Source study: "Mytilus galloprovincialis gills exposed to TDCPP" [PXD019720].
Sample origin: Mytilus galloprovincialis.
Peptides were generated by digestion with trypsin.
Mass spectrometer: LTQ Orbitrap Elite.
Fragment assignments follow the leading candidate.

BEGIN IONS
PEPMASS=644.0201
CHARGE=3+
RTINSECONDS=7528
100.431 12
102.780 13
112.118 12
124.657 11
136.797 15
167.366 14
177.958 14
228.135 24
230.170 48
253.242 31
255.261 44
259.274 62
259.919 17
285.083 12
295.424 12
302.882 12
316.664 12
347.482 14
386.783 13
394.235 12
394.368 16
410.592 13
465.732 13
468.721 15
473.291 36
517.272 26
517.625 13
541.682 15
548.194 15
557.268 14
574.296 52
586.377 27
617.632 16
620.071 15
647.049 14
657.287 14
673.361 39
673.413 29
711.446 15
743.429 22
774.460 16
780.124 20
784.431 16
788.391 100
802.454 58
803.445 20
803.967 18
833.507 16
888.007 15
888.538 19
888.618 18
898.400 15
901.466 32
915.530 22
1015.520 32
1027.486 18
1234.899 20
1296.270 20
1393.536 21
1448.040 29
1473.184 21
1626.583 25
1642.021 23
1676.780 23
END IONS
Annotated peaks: 517.272 [y5+]; 574.296 [y6+]; 673.361 [y7+]; 788.391 [y8+]; 901.466 [y9+]; 1015.520 [y10+]; 473.291 [b2+]; 586.377 [b3+]; 673.413 [b4+]; 802.454 [b5+]; 915.530 [b6+]; 557.268 [y6-NH3+]; 784.431 [b5-H2O+]; 774.460 [a5+]; 230.170 [whole tag]
First choice: DK[+229.1629]LSELNIDVGPSASR
Estimated confidence: confident
Other contenders: -
Mods: a TMT 6/10/11-plex tag on K2
Formula: C79[13C]4H141N22[15N]O29
Precursor error: +0.8 ppm
Bonds covered: 10 of 15
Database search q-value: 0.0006
Protein match: Microtubule-associated protein 1 (MGAL_10B001951, A0A8B6FCP0)
Residues: 1495-1510
Taxon: Mytilus galloprovincialis